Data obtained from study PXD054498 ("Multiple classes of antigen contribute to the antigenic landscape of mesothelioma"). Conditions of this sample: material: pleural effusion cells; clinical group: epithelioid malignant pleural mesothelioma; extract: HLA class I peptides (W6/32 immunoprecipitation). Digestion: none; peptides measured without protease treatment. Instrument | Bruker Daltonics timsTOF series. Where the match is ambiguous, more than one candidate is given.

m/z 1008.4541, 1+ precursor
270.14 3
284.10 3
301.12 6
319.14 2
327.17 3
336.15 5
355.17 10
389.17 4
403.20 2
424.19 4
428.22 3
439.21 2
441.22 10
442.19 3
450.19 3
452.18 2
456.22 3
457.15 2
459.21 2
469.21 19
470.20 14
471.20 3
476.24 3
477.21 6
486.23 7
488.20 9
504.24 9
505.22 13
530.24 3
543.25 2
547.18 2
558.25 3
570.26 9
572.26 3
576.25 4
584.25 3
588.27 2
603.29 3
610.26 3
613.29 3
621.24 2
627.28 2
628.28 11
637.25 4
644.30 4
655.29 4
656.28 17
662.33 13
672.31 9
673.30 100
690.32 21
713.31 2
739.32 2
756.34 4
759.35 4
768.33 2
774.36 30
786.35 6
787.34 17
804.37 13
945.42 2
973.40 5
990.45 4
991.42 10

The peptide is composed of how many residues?
8 residues in total.

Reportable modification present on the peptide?
Modifications to report: none.

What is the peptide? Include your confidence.
SFTPAWNW, probability 99%

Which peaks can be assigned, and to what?
673.30 → y5
774.36 → y6
690.32 → b6
469.21 → internal PAWN
656.28 → y5-NH3
787.34 → b7-NH3
804.37 → b7
662.33 → a6
505.22 → y3
355.17 → internal PAW
991.42 → precursor-NH3
672.31 → b6-H2O
504.24 → b5
486.23 → b5-H2O
301.12 → y2-H2O
786.35 → b7-H2O
336.15 → b3
576.25 → y4
990.45 → precursor-H2O
756.34 → y6-H2O
270.14 → internal TPA
476.24 → a5
456.22 → internal TPAW
319.14 → y2

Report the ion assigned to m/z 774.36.
Ion: y6. m/z: 774.36. Corresponds to the last 6 residues (TPAWNW), charge 1+.